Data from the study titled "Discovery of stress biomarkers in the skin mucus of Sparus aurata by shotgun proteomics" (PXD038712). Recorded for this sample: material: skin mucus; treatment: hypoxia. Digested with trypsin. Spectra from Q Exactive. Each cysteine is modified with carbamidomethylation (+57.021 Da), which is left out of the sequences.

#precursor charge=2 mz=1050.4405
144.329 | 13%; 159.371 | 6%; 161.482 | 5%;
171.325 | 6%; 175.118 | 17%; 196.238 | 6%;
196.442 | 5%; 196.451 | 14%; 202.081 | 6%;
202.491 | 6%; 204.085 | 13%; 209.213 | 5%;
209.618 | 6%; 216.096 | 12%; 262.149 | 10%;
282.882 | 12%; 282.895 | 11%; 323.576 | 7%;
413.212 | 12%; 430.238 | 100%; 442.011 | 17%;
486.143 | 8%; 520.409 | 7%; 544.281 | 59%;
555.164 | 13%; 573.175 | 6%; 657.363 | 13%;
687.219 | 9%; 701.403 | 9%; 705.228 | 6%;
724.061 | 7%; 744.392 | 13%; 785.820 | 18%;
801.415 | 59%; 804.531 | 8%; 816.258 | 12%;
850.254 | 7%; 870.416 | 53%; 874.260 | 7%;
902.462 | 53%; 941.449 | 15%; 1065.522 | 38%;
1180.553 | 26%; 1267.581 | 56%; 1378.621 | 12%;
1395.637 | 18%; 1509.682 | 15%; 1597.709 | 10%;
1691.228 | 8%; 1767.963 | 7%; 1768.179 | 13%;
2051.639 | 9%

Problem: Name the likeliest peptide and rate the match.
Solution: GSEDDSNQSDYTGSINPASR
Match probability: 99%

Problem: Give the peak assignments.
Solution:
ion	m/z
y1	175.12
internal SN	202.08
internal QS	216.10
y2	262.15
y4-NH3	413.21
y4	430.24
b5-H2O	486.14
y5	544.28
b6-H2O	573.18
y6	657.36
b7-H2O	687.22
b7	705.23
y7	744.39
y8	801.42
b8-NH3	816.26
y9	902.46
y10	1065.52
y11	1180.55
y12	1267.58
y13-NH3	1378.62
y13	1395.64
y14	1509.68

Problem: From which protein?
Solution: Double PHD fingers 2 (dpf2, A0A671YJH9), residues 138 to 157.